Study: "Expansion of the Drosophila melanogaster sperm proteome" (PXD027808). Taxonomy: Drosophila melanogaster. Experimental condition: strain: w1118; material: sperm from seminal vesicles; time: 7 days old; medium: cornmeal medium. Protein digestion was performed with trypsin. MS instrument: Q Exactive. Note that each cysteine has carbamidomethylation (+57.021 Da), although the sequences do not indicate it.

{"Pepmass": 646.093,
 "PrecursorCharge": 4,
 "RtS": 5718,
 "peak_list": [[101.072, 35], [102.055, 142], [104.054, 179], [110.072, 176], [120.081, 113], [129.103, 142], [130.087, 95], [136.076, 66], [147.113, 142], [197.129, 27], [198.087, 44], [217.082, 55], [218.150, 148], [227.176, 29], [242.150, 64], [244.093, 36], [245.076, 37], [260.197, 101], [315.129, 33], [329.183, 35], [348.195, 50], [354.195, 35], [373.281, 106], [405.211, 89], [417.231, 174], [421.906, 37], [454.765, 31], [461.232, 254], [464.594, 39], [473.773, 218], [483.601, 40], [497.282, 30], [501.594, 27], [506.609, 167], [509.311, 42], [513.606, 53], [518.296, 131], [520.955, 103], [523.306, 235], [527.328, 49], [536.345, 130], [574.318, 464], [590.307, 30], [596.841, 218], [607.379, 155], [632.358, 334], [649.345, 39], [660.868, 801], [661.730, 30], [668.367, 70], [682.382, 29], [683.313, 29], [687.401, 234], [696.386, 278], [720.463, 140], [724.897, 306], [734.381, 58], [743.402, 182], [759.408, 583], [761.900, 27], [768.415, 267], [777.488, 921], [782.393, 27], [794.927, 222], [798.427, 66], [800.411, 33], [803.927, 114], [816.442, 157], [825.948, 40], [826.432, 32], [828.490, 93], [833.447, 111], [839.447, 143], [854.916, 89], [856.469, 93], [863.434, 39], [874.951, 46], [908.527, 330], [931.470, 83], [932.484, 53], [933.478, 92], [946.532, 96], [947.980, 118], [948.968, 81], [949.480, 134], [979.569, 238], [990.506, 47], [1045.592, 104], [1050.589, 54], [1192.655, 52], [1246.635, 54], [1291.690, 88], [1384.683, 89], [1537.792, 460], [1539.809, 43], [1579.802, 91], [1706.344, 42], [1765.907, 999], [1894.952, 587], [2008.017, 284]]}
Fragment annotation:
147.113: y1
218.150: y2
461.232: y4
574.318: y5
687.401: y6
816.442: y7
931.470: y8
863.434: y15++
527.328: b4
743.402: b6
668.367: b11++
1537.792: b13
825.948: b14++
1765.907: b15
1894.952: b16
947.980: b16++
2008.017: b17
129.103: y1-H2O
130.087: y1-NH3
329.183: y3-H2O
798.427: y7-H2O
1579.802: y14-H2O
854.916: y15-NH3++
509.311: b4-H2O
874.951: b15-NH3++
315.129: internal NEA
101.072: imm(Q)
102.055: imm(E)
110.072: imm(H)
Candidate sequences:
1. RKLESELQTLHSDLDELLNEAK (99%)
Share of listed intensity explained: 37%
Residues the ladder does not order: R1-E4, S5-E6, Q8-H11, S12-D13, N19-E20